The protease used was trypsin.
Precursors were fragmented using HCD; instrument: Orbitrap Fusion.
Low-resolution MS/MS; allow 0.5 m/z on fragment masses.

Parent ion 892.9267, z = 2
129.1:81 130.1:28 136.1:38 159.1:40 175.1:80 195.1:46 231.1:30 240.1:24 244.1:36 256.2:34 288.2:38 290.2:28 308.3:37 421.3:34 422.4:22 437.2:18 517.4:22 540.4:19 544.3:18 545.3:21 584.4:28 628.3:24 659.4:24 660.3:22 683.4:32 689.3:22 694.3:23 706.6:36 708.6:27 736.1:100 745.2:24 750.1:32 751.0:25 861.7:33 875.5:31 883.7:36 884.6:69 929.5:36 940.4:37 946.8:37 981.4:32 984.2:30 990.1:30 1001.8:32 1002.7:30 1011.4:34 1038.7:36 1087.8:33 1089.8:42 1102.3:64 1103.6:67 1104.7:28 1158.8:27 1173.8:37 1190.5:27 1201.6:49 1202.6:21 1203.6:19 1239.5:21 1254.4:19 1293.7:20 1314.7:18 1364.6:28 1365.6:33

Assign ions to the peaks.
175.1: y1; 694.3: y6; 1102.3: y10; 1201.6: y11; 1364.6: y12; 195.1: b2; 308.3: b3; 421.3: b4; 584.4: b5; 683.4: b6; 290.2: y2 or b3-H2O; 883.7: p-H2O++; 136.1: immonium Y; 1202.6: y11 isotope

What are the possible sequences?
HGLLYVYGGMFEAGDR
Probability: 99%
Other candidates: n/a

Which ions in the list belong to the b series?
b2, b3, b4, b5 and b6.